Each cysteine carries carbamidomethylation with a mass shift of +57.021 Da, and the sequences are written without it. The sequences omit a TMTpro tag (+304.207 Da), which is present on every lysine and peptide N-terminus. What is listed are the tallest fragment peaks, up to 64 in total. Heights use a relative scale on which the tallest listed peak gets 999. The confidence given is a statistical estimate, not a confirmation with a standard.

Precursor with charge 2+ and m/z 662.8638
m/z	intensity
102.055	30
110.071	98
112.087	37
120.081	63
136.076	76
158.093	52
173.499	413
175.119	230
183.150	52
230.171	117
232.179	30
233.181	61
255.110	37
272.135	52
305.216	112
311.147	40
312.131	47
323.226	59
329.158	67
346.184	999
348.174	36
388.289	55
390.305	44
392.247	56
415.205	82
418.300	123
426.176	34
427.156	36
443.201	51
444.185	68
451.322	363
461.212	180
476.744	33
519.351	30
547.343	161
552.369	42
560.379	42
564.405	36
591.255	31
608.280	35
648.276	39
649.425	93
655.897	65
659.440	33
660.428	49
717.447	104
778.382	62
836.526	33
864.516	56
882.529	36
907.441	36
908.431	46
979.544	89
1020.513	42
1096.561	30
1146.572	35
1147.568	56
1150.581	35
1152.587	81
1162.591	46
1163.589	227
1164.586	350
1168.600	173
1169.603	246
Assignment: LEIGFN(+0.98)GNR
Conf.: 0.99
Chemical formula: C52[13C]7H94N14[15N]2O18 | Explained intensity: 45% | Cleavages seen: 7 of 8 | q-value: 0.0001 | Precursor neutral mass: 1323.713 Da
Fragment matches: E immonium = 102.055 | R-NH3 immonium = 112.087 | F immonium = 120.081 | y1-NH3 = 158.093 | y1 = 175.119 | y2-NH3 = 272.135 | whole tag = 305.216 | y3-NH3 = 329.158 | y3 = 346.184 | a1 = 390.305 | b1 = 418.300 | y4-H2O = 443.201 | y4-NH3 = 444.185 | y4 = 461.212 | a2 = 519.351 | b2 = 547.343 | y5-NH3 = 591.255 | y5 = 608.280 | y6-NH3 = 648.276 | b3 = 660.428 | b4 = 717.447 | y7 = 778.382 | a5 = 836.526 | b5 = 864.516 | b6 = 979.544

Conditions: Sample: Mus musculus. The proteins had been digested by trypsin. The spectra come from Orbitrap Fusion, and fragmentation was by HCD.